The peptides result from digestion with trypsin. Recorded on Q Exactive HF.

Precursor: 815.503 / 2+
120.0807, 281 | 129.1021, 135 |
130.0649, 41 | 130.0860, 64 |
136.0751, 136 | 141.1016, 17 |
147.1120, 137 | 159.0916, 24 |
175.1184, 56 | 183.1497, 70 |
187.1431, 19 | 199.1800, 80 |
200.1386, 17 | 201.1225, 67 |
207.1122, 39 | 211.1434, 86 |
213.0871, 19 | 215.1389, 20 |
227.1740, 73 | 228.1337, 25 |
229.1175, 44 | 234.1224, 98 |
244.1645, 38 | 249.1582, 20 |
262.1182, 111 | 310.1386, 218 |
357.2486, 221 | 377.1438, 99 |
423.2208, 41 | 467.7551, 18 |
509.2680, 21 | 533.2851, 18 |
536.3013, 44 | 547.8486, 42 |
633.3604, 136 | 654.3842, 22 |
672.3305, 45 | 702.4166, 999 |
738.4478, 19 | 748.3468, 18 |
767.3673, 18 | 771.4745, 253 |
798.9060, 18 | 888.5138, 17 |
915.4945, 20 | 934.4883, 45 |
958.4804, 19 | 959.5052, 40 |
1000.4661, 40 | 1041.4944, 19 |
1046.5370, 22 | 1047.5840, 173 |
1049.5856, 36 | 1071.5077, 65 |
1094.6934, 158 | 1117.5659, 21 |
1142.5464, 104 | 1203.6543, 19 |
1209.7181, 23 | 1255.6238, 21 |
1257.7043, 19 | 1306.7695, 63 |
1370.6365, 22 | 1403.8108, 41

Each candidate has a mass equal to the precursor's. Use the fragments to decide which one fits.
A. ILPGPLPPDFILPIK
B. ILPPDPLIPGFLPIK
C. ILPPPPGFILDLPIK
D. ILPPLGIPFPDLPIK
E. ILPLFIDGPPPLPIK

B: ILPPDPLIPGFLPIK. b and y ions with a match: 7 for A, 12 for B, 7 for C, 7 for D and 6 for E.

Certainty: 99%
Ions assigned:
120.0807	immonium F
129.1021	y(1)-H2O
130.0860	y(1)-NH3
147.1120	y(1)
183.1497	int. LP-CO
199.1800	a(2)
211.1434	int. LP
213.0871	int. PD
227.1740	b(2)
310.1386	int. PPD
357.2486	y(3)
423.2208	int. LPPD
536.3013	b(5)
547.8486	y(10)++
633.3604	b(6)
702.4166	y(13)++
771.4745	y(7)
1094.6934	y(10)
1209.7181	y(11)
1306.7695	y(12)
1403.8108	y(13)
Likely interfering peptide: NFDIAANVDYFTNK [z=2] - b(2) 262.1182, b(3) 377.1438, y(4) 509.2680, y(5) 672.3305, y(8) 1000.4661, y(9) 1071.5077, y(10) 1142.5464, y(11) 1255.6238